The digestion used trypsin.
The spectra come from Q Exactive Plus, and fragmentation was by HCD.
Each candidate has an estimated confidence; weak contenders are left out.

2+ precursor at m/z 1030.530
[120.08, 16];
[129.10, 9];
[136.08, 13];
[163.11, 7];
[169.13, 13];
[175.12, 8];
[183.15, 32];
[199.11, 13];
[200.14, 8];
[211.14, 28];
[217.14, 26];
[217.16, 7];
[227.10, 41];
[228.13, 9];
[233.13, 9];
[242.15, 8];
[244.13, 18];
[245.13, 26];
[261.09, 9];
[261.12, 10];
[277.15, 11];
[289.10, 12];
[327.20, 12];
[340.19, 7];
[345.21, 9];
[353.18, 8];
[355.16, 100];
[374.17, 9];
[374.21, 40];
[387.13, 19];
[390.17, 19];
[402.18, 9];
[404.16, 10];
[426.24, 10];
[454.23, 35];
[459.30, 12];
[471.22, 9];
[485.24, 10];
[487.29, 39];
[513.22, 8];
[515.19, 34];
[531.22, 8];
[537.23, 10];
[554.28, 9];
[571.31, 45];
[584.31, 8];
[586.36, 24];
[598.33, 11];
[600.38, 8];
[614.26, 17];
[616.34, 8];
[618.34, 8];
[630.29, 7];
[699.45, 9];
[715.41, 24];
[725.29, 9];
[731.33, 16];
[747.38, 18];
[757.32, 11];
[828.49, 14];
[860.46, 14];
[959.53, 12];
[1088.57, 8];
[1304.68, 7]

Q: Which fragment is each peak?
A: 217.16 y2 +VV; 345.21 y3 +Q; 571.31 y5 +PE; 245.13 b2 +LM; 374.17 b3 +E; 471.22 b4 +P; 584.31 b5 +I; 747.38 b6 +Y; 860.46 b7 +L; 959.53 b8 +V; 1088.57 b9 +E; 327.20 y3-H2O; 554.28 y5-NH3; 217.14 a2; 340.19 EPI internal; 355.16 PEQ internal; 374.21 PIY internal; 387.13 C[+57.0215]PE internal; 402.18 IQC[+57.0215] internal; 454.23 PEQV internal; 487.29 PIYL internal; 515.19 QC[+57.0215]PE internal; 531.22 EIQC[+57.0215] internal; 586.36 PIYLV internal; 715.41 PIYLVE internal; 136.08 imm. Y

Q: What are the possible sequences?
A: LMEPIYLVEIQC[+57.0215]PEQVV, probability 99%

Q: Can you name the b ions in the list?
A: b2, b3, b4, b5, b6, b7, b8 and b9.

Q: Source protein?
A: Elongation factor 2 (EEF2, P13639), residues 740 to 756.

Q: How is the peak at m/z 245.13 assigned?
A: At m/z 245.13: b2, corresponding to the first 2 residues (LM), charge 1+.